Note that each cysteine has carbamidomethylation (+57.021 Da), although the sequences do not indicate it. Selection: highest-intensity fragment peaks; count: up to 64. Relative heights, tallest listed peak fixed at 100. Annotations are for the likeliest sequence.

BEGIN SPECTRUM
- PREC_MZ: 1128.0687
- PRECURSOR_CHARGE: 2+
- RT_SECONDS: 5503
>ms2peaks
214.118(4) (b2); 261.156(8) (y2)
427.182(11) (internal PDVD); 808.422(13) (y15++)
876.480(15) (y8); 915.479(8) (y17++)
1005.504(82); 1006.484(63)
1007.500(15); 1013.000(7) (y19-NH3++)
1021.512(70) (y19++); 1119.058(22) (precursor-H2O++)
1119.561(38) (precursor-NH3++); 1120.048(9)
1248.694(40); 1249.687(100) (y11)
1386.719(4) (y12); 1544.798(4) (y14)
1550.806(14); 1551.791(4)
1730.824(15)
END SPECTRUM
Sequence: VNPDVDAGTHPYISTGLKENK - highly likely, 90%
PTMs: none; Theoretical neutral mass: 2254.1230 Da; Precursor mass error: -0.1 ppm; Backbone bonds with an ion: 8 of 20; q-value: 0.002; Protein match: Diaminopimelate decarboxylase (lysA-II, Q88CF4); Position in protein: 150-170; Protein's organism: Pseudomonas putida; Observed mass: 2254.123 Da

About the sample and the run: The sample derives from Pseudomonas putida KT2440. Sample details: strain: PaW85 (KT2440 isogenic); material: whole cells; genotype: rluA deletion; medium: M9 glucose + casamino acids; time: mid-log phase. The sample was digested using trypsin. Mass spectrometer: LTQ Orbitrap XL.